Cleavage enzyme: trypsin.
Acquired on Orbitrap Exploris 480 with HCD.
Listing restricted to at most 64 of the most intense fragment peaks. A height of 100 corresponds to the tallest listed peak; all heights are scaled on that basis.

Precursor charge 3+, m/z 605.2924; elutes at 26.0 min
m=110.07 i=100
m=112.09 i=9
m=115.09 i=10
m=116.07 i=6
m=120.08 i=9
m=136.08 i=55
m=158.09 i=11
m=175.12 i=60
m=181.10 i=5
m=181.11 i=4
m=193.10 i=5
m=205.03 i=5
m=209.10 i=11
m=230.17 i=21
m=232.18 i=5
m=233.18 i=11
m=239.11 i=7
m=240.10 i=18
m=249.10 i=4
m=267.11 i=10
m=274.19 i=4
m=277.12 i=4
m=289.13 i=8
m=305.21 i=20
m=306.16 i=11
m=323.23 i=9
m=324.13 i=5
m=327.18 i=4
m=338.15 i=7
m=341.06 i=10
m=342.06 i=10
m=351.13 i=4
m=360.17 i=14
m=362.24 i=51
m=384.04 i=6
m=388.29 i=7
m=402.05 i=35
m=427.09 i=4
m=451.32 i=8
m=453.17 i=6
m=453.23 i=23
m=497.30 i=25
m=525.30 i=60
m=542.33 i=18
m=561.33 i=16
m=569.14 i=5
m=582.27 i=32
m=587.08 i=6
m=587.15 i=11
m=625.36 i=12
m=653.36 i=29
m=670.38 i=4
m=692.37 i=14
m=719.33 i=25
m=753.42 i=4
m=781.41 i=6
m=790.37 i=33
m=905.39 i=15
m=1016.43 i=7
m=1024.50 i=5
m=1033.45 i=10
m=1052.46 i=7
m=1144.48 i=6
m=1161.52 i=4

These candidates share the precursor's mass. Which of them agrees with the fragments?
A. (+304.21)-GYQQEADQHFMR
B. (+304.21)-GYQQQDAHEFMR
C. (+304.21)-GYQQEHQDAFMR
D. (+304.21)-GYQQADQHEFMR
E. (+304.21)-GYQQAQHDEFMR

(+304.21)-GYQQQDAHEFMR, option B. b and y ion matches: 9 for A, 15 for B, 9 for C, 12 for D and 10 for E.

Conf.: very high, 99%
Marked peaks: 110.07 (H immonium), 112.09 (R-17 immonium), 120.08 (F immonium), 136.08 (Y immonium), 158.09 (y1-17), 175.12 (y1), 181.11 (internal AH-28), 209.10 (internal AH), 239.11 (internal HE-28), 249.10 (internal HE-18), 267.11 (internal HE), 277.12 (internal EF), 289.13 (y2-17), 305.21 (intact tag), 306.16 (y2), 324.13 (internal DAH), 338.15 (internal AHE), 360.17 (y5^2), 362.24 (b1), 453.17 (internal DAHE), 453.23 (y3), 497.30 (a2), 525.30 (b2), 582.27 (y4), 625.36 (a3), 653.36 (b3), 719.33 (y5), 753.42 (a4), 781.41 (b4), 790.37 (y6), 905.39 (y7), 1016.43 (y8-17), 1024.50 (b6), 1033.45 (y8), 1144.48 (y9-17), 1161.52 (y9)